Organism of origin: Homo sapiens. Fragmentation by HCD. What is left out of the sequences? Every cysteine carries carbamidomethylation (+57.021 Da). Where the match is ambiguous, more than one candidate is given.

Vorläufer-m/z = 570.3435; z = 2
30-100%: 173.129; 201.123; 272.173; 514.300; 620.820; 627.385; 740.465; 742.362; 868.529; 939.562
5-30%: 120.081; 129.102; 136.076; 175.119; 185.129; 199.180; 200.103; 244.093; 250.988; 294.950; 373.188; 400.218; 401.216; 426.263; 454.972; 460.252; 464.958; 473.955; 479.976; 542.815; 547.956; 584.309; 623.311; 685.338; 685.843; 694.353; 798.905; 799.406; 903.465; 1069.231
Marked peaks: 173.129 = a2+; 175.119 = y1+; 185.129 = int(LA); 200.103 = int(AQ); 201.123 = b2+; 272.173 = y2+; 400.218 = b4+; 401.216 = y3+; 514.300 = y4+; 627.385 = y5+; 740.465 = y6+; 868.529 = b8+; 939.562 = y8+
ID: SLAQIILEPR
Assignment confidence: confident, 99%
Modified residues: none
Formula: C51H90N14O15
Explained intensity: 59%
Residues the ladder does not order: S1-L2, A3-Q4